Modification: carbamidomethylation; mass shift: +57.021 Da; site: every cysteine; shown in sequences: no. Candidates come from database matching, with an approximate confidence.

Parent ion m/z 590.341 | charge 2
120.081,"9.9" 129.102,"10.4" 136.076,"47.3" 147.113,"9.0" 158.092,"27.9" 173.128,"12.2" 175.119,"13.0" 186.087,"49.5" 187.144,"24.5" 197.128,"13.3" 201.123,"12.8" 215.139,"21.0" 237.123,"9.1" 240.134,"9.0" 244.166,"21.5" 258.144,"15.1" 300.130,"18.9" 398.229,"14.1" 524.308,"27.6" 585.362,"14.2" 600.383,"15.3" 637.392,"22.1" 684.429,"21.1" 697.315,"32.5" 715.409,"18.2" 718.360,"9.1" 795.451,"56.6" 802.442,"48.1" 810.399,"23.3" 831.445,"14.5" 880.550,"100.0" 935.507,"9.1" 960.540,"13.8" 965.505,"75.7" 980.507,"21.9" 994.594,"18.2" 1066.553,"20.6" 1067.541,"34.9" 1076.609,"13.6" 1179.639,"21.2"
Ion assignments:
- y8, 880.55
- b2, 186.09
- a2, 158.09
- internal PVVVE, 524.31
- internal PVVVEI, 637.39
- y2, 244.17
- y6, 684.43
- b3, 300.13
- y9, 994.59
- y5, 585.36
- y1-H2O, 129.10
- y1, 147.11
Best match: NANPVVVEIPK
How sure: 0.99
Modifications: none; Calculated mass: 1178.6659 Da; Cleavages seen: 6 of 10; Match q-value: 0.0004; Observed mass: 1178.667 Da; Residues the ladder does not order: N1-A2, P4-V5, V7-I9

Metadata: The material is from Nicotiana benthamiana. Experimental condition: material: leaf nuclear fractions and isolated Cajal bodies; extract: fluorescence-activated sorted nuclei and particles, crosslink reversed; method: label-free, Orbitrap Exploris 480, top20 HCD; pooled peak list. Enzyme: trypsin. Fragments with a clear isotope pattern were recalculated as singly charged ions.